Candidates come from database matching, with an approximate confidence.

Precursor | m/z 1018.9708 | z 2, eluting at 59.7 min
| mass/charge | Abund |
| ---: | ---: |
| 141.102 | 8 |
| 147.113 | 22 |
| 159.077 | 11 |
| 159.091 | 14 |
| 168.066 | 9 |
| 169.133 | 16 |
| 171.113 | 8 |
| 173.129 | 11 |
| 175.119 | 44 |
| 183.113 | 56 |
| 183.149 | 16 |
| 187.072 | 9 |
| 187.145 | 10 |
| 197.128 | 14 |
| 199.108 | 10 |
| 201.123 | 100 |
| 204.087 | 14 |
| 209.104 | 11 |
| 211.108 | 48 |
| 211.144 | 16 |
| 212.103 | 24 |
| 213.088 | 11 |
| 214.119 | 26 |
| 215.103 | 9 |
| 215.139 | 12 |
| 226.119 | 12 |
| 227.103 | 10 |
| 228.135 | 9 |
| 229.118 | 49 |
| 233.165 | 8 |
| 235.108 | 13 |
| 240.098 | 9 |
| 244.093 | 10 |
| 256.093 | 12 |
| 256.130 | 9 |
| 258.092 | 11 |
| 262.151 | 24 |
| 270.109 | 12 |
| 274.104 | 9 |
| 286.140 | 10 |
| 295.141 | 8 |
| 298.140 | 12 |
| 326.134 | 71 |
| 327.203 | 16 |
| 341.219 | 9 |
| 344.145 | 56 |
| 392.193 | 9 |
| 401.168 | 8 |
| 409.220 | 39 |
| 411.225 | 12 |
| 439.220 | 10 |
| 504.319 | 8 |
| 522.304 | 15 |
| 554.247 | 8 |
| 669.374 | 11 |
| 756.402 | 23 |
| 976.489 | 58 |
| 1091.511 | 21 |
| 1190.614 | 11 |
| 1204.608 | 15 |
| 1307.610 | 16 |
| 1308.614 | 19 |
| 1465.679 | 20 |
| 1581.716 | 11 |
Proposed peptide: EVDLDGTCLDGYSFIFSR
Confidence in the match: secure
Next best: none found
Mods: none
Theoretical neutral mass: 2035.9197 Da
Precursor error: +3.6 ppm
Intensity explained: 60%
Backbone bonds with an ion: 13 of 17
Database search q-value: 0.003
Precursor neutral mass: 2035.927 Da
Identified fragments: internal GT 159.077, y1 175.119, a2 201.123, b2-18 211.108, internal VD 215.103, b2 229.118, internal SF 235.108, internal DGT-18 256.093, y2 262.151, internal DGT 274.104, internal LDG 286.140, b3-18 326.134, b3 344.145, y3-17 392.193, internal DLDG 401.168, y3 409.220, b4-18 439.220, y4 522.304, b5-18 554.247, y5 669.374, y6 756.402, y8 976.489, y9 1091.511, y10 1204.608, y11 1307.610, y11 M+1 1308.614, y13 1465.679

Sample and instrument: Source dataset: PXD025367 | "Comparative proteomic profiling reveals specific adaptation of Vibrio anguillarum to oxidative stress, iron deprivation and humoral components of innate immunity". The sample: organism: Vibrio anguillarum. Proteolysis: trypsin. Mass spectrometer Q Exactive, fragmentation HCD.